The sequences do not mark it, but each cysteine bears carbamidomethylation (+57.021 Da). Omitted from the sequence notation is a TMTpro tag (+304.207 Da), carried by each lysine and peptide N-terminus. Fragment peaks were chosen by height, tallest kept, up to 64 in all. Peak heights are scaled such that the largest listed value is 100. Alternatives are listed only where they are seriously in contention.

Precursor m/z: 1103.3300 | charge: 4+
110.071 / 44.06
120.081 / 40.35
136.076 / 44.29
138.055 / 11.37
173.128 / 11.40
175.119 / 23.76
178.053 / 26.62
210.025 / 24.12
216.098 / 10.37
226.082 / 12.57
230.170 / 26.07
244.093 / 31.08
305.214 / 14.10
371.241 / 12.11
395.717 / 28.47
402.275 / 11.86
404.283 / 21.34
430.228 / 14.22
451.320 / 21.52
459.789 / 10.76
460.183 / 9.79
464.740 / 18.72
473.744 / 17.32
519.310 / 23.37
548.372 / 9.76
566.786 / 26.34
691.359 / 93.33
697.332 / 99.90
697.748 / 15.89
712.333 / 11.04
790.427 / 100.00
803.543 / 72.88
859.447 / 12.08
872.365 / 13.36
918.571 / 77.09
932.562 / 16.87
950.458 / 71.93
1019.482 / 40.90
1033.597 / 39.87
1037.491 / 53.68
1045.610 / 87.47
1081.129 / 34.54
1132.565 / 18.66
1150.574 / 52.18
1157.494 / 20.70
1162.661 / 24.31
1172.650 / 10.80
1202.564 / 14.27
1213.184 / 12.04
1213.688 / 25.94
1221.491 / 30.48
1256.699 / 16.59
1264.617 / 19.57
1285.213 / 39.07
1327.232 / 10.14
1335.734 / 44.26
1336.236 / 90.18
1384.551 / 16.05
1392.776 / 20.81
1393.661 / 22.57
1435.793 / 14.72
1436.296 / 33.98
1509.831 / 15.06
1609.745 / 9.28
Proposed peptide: VDGDVCSLNEFSITGSTYAPEGEVLKN[Deamidated]DKPVR, probability 0.99
Modified residues: deamidation on N27
Chemical formula: C174[13C]21H312N42[15N]6O64S
Calculated monoisotopic mass: 4409.2882 Da
Error: +0.6 ppm
Intensity explained: 71%
Cleavages seen: 23 of 31
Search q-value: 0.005
Species: Mus musculus
Residues whose order the peaks leave open: G3-D4, S12-I13, P20-E21, G22-K26, P30-V31
Assigned peaks: 175.119 is y1 +R | 371.241 is y3 +PV | 803.543 is y4 +K | 402.275 is y4^2 | 918.571 is y5 +D | 459.789 is y5^2 | 1033.597 is y6 +N[Deamidated] | 932.562 is y11^2 | 1045.610 is y13^2 +PE | 1081.129 is y14^2 +A | 1162.661 is y15^2 +Y | 1213.184 is y16^2 +T | 1256.699 is y17^2 +S | 1285.213 is y18^2 +G | 1335.734 is y19^2 +T | 1435.793 is y21^2 +SI | 404.283 is b1 +V | 519.310 is b2 +D | 691.359 is b4 +GD | 790.427 is b5 +V | 950.458 is b6 +C | 1037.491 is b7 +S | 1150.574 is b8 +L | 1264.617 is b9 +N | 1393.661 is b10 +E | 1327.232 is y19-17^2 | 1019.482 is b7-18 | 1132.565 is b8-18 | 1609.745 is b12-18 | 216.098 is internal NE-28 | 226.082 is internal NE-18 | 244.093 is internal NE | 120.081 is imm. F | 136.076 is imm. Y | 305.214 is intact tag | 1213.688 is y16^2 M+1 | 1336.236 is y19^2 M+1 | 1436.296 is y21^2 M+1

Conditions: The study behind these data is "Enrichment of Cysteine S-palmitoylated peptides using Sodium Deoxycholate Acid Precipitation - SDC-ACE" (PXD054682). Species in the dataset: Acyrthosiphon pisum and Mus musculus. Peptides were generated by digestion with trypsin. MS/MS fragmentation: HCD.